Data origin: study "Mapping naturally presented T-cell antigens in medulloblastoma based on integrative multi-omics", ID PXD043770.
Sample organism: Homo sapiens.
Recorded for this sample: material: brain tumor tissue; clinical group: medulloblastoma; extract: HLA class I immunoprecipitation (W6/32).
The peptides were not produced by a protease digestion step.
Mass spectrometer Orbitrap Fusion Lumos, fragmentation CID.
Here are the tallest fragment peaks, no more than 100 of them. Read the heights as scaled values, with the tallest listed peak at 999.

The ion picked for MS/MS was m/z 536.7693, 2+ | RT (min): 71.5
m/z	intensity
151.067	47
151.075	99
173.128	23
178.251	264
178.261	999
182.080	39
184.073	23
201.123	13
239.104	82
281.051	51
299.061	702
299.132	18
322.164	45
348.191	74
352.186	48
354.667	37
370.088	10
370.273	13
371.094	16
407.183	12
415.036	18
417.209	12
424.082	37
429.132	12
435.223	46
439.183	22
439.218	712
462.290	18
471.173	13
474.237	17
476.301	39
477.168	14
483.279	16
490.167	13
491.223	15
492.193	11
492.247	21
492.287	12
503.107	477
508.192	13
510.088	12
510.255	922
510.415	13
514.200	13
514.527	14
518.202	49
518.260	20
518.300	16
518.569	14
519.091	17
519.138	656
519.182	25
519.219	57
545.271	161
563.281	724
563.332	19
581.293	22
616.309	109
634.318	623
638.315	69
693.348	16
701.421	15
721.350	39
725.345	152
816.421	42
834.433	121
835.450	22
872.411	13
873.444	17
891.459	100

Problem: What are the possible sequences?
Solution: SIFSGAASLGY
Assignment confidence: 0.99

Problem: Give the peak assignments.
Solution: y(1) = 182.080; y(2) = 239.104; y(3) = 352.186; y(4) = 439.218; y(5) = 510.255; y(6) = 581.293; y(7) = 638.315; y(8) = 725.345; y(9) = 872.411; b(2) = 201.123; b(3) = 348.191; b(4) = 435.223; b(5) = 492.247; b(6) = 563.281; b(7) = 634.318; b(8) = 721.350; b(9) = 834.433; b(10) = 891.459; b(4)-H2O = 417.209; b(5)-H2O = 474.237; b(6)-H2O = 545.271; b(7)-H2O = 616.309; b(9)-H2O = 816.421; b(10)-H2O = 873.444; a(2) = 173.128

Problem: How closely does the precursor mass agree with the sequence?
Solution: The calculated m/z equals 536.7691; accordingly, the error equals +0.3 ppm.